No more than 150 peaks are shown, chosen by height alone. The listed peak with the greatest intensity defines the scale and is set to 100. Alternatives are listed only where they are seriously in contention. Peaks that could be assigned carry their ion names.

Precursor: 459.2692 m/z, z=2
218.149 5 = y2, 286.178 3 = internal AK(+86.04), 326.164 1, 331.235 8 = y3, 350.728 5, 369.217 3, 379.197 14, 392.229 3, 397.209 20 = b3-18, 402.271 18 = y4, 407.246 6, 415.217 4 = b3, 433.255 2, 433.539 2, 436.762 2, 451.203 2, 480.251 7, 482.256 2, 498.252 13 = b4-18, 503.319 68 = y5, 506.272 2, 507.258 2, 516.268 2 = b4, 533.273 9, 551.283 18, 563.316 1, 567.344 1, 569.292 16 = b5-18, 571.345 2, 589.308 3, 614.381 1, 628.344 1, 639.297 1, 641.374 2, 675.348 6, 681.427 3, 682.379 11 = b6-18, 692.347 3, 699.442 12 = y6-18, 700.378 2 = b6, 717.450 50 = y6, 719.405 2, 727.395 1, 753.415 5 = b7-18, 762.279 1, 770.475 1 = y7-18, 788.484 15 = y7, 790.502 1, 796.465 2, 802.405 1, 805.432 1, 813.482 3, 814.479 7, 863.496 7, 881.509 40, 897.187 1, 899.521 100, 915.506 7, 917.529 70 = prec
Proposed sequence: EAK(+86.04)TALAK
How sure: 90%
Modified residues: hydroxyisobutyrylation on K3 | Bonds covered: 6 of 7 | Order taken from the database: A7-K8

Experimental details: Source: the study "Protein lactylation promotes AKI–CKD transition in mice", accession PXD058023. Source organism: Mus musculus. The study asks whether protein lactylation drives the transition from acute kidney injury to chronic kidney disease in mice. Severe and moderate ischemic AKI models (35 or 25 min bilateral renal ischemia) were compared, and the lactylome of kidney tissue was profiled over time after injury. Cleavage enzyme: trypsin. The mass spectrometer used for acquisition was timsTOF Pro. Note that fragments of known charge are reported as if singly charged.